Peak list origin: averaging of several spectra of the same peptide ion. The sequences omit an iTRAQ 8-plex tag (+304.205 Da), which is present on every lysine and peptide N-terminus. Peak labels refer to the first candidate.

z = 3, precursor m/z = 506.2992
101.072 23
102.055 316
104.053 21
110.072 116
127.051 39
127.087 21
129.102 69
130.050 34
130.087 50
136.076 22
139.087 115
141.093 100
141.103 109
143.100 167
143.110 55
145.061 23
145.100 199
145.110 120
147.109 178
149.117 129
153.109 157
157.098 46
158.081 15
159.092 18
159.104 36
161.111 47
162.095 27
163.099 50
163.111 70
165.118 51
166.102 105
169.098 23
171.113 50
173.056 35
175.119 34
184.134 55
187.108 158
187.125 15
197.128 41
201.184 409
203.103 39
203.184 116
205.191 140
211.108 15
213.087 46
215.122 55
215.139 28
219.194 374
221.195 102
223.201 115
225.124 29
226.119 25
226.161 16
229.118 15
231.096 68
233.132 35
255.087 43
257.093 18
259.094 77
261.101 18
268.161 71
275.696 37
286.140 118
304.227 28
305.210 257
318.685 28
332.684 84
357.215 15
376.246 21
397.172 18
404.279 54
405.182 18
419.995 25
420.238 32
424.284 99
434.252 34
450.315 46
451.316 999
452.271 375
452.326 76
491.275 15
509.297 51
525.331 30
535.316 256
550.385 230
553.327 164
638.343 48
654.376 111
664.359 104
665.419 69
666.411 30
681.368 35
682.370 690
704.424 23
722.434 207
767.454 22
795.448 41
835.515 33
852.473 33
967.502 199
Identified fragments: 451.316: y1 +K | 226.161: y1++ | 550.385: y2 +V | 275.696: y2++ | 722.434: y4 +GD | 835.515: y5 +L | 553.327: b2 +FT | 682.370: b3 +E | 795.448: b4 +L | 852.473: b5 +G | 967.502: b6 +D | 704.424: y4-H2O | 535.316: b2-H2O | 664.359: b3-H2O | 424.284: a1 | 525.331: a2 | 654.376: a3 | 767.454: a4 | 286.140: int LGD | 102.055: immonium E | 305.210: cleaved tag | 452.326: y1 M+1
Proposed sequence: FTELGDVK, probability 0.99
PTMs: only the fixed ones | Calculated mass: 1515.8758 Da | Protein match: Uracil-DNA glycosylase (ung, P12295) | Taxon: Escherichia coli | Stretches of unproven order: F1-T2

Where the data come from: The sample derives from Escherichia coli. Fragment ions were generated by HCD.